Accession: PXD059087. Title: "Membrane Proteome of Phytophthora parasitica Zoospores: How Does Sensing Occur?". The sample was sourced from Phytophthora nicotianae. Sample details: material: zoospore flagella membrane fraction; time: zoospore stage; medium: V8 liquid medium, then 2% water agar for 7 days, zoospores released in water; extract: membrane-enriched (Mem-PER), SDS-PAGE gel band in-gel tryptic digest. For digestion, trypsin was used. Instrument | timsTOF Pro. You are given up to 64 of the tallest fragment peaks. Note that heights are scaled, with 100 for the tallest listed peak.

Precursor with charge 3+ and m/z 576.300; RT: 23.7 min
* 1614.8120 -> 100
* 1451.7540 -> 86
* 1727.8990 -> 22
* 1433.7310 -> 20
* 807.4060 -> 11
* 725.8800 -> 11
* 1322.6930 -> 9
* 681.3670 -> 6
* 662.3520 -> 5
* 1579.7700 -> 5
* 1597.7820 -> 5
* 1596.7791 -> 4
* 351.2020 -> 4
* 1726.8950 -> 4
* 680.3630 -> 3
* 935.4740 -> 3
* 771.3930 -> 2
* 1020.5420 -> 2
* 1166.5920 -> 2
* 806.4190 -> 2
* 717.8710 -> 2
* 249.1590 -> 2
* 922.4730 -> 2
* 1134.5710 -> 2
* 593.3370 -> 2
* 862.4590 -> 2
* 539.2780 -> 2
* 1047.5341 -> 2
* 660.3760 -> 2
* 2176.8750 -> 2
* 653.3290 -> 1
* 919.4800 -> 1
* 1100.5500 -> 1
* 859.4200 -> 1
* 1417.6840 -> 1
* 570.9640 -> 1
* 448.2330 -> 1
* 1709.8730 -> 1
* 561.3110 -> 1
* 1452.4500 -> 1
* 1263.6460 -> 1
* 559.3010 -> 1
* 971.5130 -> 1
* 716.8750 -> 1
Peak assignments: y3 +FGK at 351.2020; y5 +LE at 593.3370; y6 +S at 680.3630; y9 +GGQ at 922.4730; y11 +PF at 1166.5920; y12 +R at 1322.6930; y13^2 +Q at 725.8800; y14^2 +Y at 807.4060; b4 at 561.3110; b7 +PFG at 862.4590; b8 +G at 919.4800; b9 +Q at 1047.5341; b10 +S at 1134.5710; y6-18 at 662.3520; y12-17^2 at 653.3290; y13-17 at 1433.7310; y13-18^2 at 716.8750; y14-17 at 1596.7791; a2 at 249.1590; parent at 1726.8950; int(YQR) at 448.2330; y14-17 isotope at 1597.7820
First choice: IYQRPFGGQSLEFGK
Certainty: 0.99
PTMs: none | Chemical formula: C80H119N21O22 | Calculated monoisotopic mass: 1725.8839 Da | Bonds covered: 10 of 14 | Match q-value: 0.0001 | Neutral mass: 1725.878 Da | Stretches of unproven order: P5-F6, L11-E12, F13-K15